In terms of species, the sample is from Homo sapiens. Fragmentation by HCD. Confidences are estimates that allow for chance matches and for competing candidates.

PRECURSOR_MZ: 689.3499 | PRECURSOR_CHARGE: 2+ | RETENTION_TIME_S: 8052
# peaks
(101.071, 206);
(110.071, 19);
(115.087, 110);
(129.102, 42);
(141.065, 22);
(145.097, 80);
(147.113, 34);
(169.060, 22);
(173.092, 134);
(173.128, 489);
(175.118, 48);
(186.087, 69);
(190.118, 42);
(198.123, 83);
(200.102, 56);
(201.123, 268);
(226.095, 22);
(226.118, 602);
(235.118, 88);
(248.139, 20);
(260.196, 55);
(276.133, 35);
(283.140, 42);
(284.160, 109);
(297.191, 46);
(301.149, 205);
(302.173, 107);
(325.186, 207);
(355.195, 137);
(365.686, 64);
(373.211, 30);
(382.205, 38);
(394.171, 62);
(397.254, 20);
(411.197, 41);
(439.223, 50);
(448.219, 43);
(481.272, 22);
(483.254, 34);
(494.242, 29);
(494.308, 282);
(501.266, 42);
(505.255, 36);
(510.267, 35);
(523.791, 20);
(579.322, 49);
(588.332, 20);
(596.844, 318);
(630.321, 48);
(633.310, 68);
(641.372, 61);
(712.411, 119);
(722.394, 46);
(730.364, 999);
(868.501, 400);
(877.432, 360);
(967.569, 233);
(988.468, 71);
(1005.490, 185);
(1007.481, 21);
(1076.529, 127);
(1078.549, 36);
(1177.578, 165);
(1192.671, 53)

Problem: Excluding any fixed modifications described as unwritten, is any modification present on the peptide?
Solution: Modified: yes (carbamidomethylation on C10).

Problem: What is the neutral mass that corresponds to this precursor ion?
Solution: Neutral mass = 2 × (m/z − 1.00728) = 1376.685 Da.

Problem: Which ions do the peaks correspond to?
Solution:
m/z 101.071: Imm-Q
m/z 145.097: internal TA-CO
m/z 173.092: internal TA
m/z 173.128: a2+
m/z 175.118: y1+
m/z 200.102: internal AQ
m/z 201.123: b2+
m/z 226.118: internal PGA
m/z 248.139: internal QF-CO
m/z 276.133: internal QF
m/z 283.140: internal TAQ-H2O
m/z 284.160: b3-H2O+
m/z 301.149: internal TAQ
m/z 302.173: b3+
m/z 355.195: b4-H2O+
m/z 365.686: y7++
m/z 373.211: b4+
m/z 439.223: y8++
m/z 448.219: internal TAQF
m/z 483.254: b5-H2O+
m/z 501.266: b5+
m/z 505.255: y4+
m/z 630.321: b6-H2O+
m/z 633.310: y6+
m/z 730.364: y7+
m/z 877.432: y8+
m/z 988.468: y9-NH3+
m/z 1005.490: y9+
m/z 1076.529: y10+
m/z 1177.578: y11+

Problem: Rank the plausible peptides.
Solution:
* TVTAQFPGAC(cam)GLR, 0.99

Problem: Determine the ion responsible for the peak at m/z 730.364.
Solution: What appears at m/z 730.364 is y7+, namely the last 7 residues (PGACGLR), charge 1+.